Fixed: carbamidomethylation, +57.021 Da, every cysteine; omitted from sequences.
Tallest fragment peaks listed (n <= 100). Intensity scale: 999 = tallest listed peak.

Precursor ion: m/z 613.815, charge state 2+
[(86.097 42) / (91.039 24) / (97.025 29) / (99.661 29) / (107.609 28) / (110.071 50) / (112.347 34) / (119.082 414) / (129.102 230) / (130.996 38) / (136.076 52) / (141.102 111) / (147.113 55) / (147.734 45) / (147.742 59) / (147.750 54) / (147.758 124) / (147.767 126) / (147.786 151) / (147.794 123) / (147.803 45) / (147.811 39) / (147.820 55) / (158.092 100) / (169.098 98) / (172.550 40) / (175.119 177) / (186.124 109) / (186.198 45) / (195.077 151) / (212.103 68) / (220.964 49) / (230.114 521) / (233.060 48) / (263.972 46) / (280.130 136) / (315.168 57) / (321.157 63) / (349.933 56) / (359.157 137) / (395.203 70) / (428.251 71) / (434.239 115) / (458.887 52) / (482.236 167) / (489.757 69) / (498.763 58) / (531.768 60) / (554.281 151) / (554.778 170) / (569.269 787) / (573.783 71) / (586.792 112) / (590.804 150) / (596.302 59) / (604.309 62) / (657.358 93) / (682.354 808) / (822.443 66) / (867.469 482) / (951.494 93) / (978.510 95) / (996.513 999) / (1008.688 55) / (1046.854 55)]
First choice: unknown

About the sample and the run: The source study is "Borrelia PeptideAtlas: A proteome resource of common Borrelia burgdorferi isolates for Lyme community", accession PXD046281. Sample organism: Borreliella burgdorferi. Sample details: run type: fraction series; strain: B31-5A4; extract: total proteome, high pH reversed-phase fractionation; fraction: fraction 11.